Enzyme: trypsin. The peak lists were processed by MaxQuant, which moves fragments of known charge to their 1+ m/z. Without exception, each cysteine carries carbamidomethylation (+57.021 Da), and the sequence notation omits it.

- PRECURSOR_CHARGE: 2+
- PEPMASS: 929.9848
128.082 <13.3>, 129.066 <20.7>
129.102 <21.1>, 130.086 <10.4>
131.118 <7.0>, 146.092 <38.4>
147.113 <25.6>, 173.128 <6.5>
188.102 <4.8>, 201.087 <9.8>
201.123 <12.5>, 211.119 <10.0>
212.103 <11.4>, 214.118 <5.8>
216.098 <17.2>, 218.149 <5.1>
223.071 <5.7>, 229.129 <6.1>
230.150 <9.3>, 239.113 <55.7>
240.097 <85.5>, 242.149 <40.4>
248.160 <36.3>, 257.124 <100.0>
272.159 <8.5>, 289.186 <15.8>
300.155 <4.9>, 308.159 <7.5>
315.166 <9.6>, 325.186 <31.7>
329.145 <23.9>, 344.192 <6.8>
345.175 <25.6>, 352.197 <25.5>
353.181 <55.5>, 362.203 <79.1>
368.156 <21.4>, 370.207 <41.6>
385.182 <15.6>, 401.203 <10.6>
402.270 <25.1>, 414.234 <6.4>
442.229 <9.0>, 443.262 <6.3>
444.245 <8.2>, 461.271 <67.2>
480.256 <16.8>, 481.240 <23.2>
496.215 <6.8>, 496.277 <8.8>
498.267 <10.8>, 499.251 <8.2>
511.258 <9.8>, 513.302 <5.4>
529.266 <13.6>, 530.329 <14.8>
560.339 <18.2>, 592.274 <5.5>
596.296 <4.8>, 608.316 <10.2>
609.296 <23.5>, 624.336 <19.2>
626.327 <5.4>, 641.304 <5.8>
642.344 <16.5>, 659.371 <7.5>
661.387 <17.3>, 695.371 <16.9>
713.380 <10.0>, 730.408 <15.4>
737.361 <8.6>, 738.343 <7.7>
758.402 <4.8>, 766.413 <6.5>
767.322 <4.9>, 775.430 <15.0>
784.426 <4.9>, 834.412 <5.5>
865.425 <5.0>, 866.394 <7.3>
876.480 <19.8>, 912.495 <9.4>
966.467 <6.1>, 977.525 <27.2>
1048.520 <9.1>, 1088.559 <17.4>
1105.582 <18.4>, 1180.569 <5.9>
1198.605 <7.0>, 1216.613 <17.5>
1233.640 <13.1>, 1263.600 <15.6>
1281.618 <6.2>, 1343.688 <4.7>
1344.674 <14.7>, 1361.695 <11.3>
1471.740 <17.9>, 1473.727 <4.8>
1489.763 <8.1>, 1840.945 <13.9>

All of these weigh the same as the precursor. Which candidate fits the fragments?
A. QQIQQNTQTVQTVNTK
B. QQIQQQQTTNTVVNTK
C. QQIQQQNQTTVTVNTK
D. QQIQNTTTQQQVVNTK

B, peptide QQIQQQQTTNTVVNTK. b and y ions matched to peaks: 11 for A, 17 for B, 15 for C and 11 for D.

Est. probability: 99%
Peak identities:
147.113 → y1+
248.160 → y2+
362.203 → y3+
461.271 → y4+
560.339 → y5+
661.387 → y6+
775.430 → y7+
876.480 → y8+
977.525 → y9+
1105.582 → y10+
1233.640 → y11+
1361.695 → y12+
1489.763 → y13+
257.124 → b2+
370.207 → b3+
498.267 → b4+
626.327 → b5+
129.102 → y1-H2O+
130.086 → y1-NH3+
230.150 → y2-H2O+
344.192 → y3-H2O+
345.175 → y3-NH3+
443.262 → y4-H2O+
444.245 → y4-NH3+
758.402 → y7-NH3+
1088.559 → y10-NH3+
1216.613 → y11-NH3+
1343.688 → y12-H2O+
1344.674 → y12-NH3+
1471.740 → y13-H2O+
239.113 → b2-H2O+
240.097 → b2-NH3+
352.197 → b3-H2O+
353.181 → b3-NH3+
480.256 → b4-H2O+
481.240 → b4-NH3+
608.316 → b5-H2O+
609.296 → b5-NH3+
737.361 → b6-NH3+
966.467 → b8-NH3+
1180.569 → b10-H2O+
1281.618 → b11-H2O+
229.129 → a2+
173.128 → internal TV-CO
188.102 → internal TN-CO
201.123 → internal TV
214.118 → internal VN
216.098 → internal TN
242.149 → internal QI
315.166 → internal NTV
385.182 → internal QQQ
414.234 → internal NTVV